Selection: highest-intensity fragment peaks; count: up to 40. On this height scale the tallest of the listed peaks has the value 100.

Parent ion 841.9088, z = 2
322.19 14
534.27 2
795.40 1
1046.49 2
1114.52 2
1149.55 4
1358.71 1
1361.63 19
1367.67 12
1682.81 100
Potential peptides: {"SVEPRPEQPEPDFR": 0.90}
Molecular formula: C73H111N21O25; Theoretical neutral mass: 1681.8060 Da; Error: -1.8 ppm; Backbone bonds with an ion: 5 of 13; Protein's organism: Homo sapiens; Precursor neutral mass: 1681.803 Da; Cleavage: one end was not made by the enzyme
Assigned peaks: 322.19 (y2+); 534.27 (y4+); 1114.52 (y9+); 1367.67 (y11+); 795.40 (b7+); 1149.55 (b10+); 1361.63 (b12+); 1682.81 (parent+)

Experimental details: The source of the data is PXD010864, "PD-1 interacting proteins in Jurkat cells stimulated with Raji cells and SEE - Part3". In terms of species, the sample is from Homo sapiens. Jurkat-Raji cell pellets lysed in n-dodecyl-beta-maltoside buffer; PD-1-OST complexes purified on Strep-Tactin Sepharose and eluted with D-biotin; trypsin digestion; Orbitrap Fusion Lumos DDA with HCD for spectral library, quantification by SWATH-MS. The sample: strain: Jurkat T cells with Raji B cells; material: cell lysate; extract: Strep-Tactin affinity purification of PD-1 complexes. The digesting enzyme was trypsin. Spectra were acquired on Orbitrap Fusion Lumos. These are deconvoluted peaks, so an ion of higher charge, the precursor included, can appear at its 1+ m/z.